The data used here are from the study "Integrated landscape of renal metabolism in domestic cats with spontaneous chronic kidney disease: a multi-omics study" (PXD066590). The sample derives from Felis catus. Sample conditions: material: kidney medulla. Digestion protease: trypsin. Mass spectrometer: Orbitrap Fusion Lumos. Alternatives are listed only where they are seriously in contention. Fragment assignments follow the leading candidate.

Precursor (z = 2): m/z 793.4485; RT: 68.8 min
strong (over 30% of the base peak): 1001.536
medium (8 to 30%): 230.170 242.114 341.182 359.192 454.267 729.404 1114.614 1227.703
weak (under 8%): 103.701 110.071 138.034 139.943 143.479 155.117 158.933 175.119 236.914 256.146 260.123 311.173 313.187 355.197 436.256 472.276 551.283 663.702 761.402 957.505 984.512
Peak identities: 175.119 is y1 +R, 1001.536 is y9, 1114.614 is y10 +I, 1227.703 is y11 +L, 260.123 is b3 +TGT, 359.192 is b4 +V, 472.276 is b5 +L, 984.512 is y9-NH3, 242.114 is b3-H2O, 341.182 is b4-H2O, 454.267 is b5-H2O
Match: TGTVLIPGTTQLTQR
Confidence: 90%
Formula: C68H120N20O23
Precursor error: -0.7 ppm
Explained intensity: 70%
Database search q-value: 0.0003
Organism: Felis catus
Observed mass: 1584.882 Da